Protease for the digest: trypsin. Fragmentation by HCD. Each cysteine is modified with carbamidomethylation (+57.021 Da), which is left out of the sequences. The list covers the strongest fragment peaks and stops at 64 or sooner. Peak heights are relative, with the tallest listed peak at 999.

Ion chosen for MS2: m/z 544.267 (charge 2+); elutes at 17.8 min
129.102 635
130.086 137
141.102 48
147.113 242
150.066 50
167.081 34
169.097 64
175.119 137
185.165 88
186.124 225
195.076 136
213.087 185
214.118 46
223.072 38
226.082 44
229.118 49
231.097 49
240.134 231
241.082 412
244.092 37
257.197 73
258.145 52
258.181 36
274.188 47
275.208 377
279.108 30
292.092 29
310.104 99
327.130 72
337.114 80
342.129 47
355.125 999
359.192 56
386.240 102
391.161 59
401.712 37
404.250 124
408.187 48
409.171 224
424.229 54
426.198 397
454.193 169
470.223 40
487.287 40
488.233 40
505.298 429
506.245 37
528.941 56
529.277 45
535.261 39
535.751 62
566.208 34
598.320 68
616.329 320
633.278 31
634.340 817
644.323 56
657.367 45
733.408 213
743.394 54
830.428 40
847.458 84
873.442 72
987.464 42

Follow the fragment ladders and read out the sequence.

The precursor appears at m/z 544.267 with charge 2+; its neutral mass is 1086.519 Da.

With water plus a proton (19.018) as the starting point, the y ladder from the C-terminus reads:
y1 147.113: +128.095 = K
y2 275.208: +128.095 = K
y3 404.250: +129.042 = E
y4 505.298: +101.048 = T
y5 634.340: +129.042 = E
y6 733.408: +99.068 = V
y7 847.458: +114.050 = N
MH+ minus the last y ion: 240.07 = a stretch of undetermined residues

b series read N-terminus first; origin at a proton (1.007):
b 241.082: +240.075 = a stretch of undetermined residues
b 355.125: +114.043 = N
b 454.193: +99.068 = V

Combined: [240.075]NVETEKK. These steps give only the mass of each gap.

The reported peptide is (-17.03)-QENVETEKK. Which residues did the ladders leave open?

Gap 240.075 -> (-17.03)-QE (240.075)
The whole peptide comes to 1086.519 Da, against 1086.519 measured.

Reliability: 99%
Interpreted peaks: y1 = 147.11, y2 = 275.21, y3 = 404.25, y4 = 505.30, y5 = 634.34, y6 = 733.41, y7 = 847.46, y7^2+ = 424.23, b2 = 241.08, b3 = 355.13, b4 = 454.19, y1-H2O = 129.10, y1-NH3 = 130.09, y2-H2O = 257.20, y2-NH3 = 258.18, y3-H2O = 386.24, y4-H2O = 487.29, y5-H2O = 616.33, y7-NH3 = 830.43, b2-H2O = 223.07, b3-H2O = 337.11, b5-NH3 = 566.21, a2 = 213.09, a3 = 327.13, a4 = 426.20, precursor-H2O^2+ = 535.26, precursor-NH3^2+ = 535.75, int. NV-CO = 186.12, int. NV = 214.12, int. EN-H2O = 226.08, int. VE = 229.12, int. ET = 231.10, int. EK-H2O = 240.13, int. EN = 244.09, int. EK = 258.15, int. TEK = 359.19, int. ETEK = 488.23